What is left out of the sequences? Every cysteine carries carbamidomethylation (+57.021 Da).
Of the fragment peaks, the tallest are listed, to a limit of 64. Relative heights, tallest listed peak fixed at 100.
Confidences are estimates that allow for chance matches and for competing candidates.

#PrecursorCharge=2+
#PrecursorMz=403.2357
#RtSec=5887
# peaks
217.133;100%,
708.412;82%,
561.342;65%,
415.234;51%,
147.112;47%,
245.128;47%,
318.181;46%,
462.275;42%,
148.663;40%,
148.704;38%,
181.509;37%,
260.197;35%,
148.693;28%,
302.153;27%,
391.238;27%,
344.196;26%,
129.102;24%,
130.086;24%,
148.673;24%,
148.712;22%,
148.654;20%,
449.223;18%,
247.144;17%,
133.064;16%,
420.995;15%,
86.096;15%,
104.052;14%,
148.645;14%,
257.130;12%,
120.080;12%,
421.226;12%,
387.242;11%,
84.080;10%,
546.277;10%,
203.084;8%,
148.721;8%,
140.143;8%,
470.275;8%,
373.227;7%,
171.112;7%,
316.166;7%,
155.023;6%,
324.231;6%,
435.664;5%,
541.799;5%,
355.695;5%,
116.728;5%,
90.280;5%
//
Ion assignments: 147.112 is y1 +K, 260.197 is y2 +I, 391.238 is y3 +M, 462.275 is y4 +A, 561.342 is y5 +V, 708.412 is y6 +F, 245.128 is b2 +PF, 344.196 is b3 +V, 415.234 is b4 +A, 546.277 is b5 +M, 129.102 is y1-H2O, 130.086 is y1-NH3, 373.227 is y3-H2O, 217.133 is a2, 387.242 is a4, 171.112 is int(VA), 203.084 is int(AM), 247.144 is int(FV), 302.153 is int(VAM), 318.181 is int(FVA), 449.223 is int(FVAM), 84.080 is K-NH3 immonium, 86.096 is L/I immonium, 104.052 is M immonium, 120.080 is F immonium
Peptide call: PFVAMIK (prob. 99%)
Monoisotopic mass: 804.4568 Da
Precursor error: +0.1 ppm
Intensity explained: 69%
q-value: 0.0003
Protein's organism: Homo sapiens
Neutral mass: 804.457 Da
Termini: one end was not made by the enzyme
Residues the ladder does not order: none

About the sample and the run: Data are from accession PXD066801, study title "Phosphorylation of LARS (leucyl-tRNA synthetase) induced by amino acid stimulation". Taxonomy: Homo sapiens. The study asks which post-translational modifications leucyl-tRNA synthetase (LARS) acquires when cells are stimulated with amino acids, linked to its lysosomal, mTORC1-activating role. FLAG-tagged LARS expressed in HEK293T cells was affinity-purified after 24 h amino acid starvation or after 1 h amino acid restimulation, and the LARS gel band was analysed for phosphorylation. Experimental condition: strain: HEK293T; material: cells; genotype: overexpression of FLAG-tagged LARS; extract: anti-FLAG affinity purification, in-gel digest of LARS band. Proteolytic enzyme: trypsin. Mass spectrometer: Orbitrap Eclipse.